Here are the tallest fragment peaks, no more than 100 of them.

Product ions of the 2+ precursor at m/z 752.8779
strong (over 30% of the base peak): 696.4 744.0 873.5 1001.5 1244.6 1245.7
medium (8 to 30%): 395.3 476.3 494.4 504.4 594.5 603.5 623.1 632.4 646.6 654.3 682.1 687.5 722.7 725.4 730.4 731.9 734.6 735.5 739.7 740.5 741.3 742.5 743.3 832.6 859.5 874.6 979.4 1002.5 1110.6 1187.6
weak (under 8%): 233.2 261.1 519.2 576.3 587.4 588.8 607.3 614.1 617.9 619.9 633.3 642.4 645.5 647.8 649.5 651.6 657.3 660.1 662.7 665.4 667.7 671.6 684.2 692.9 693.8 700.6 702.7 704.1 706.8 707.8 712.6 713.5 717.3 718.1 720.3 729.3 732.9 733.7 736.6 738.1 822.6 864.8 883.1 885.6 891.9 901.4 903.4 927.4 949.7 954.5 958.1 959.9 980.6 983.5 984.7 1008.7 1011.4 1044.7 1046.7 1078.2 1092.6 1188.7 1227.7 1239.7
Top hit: IFGWQDTYVFTK, 99%
Modified residues: none
Bonds covered: 8 of 11
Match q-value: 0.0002
Source protein: Fatty acyl-CoA reductase (KP509_13G009800, A0A8T2TBA4)
Location: 316-327
Protein's organism: Ceratopteris richardii
Neutral mass: 1503.741 Da
Identified fragments:
395.3: y_3
494.4: y_4
657.3: y_5
873.5: y_7
1001.5: y_8
1187.6: y_9
594.5: y_9(2+)
1244.6: y_10
623.1: y_10(2+)
696.4: y_11(2+)
261.1: b_2
504.4: b_4
632.4: b_5
1011.4: b_8
1110.6: b_9
740.5: y_6-18
1227.7: y_10-17
687.5: y_11-18(2+)
729.3: b_6-18
730.4: b_6-17
1092.6: b_9-18
233.2: a_2
476.3: a_4 or y_4-18
744.0: precursor-18(2+)
633.3: b_5 iso1
874.6: y_7 iso1
1002.5: y_8 iso1
1188.7: y_9 iso1
1245.7: y_10 iso1

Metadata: The biological material was derived from Ceratopteris richardii. Sample details: run type: fraction series; material: frond extract; extract: native extract, size exclusion chromatography. Protease for the digest: trypsin. Spectra from Orbitrap Fusion. MS2 resolution: low (0.5 m/z tolerance).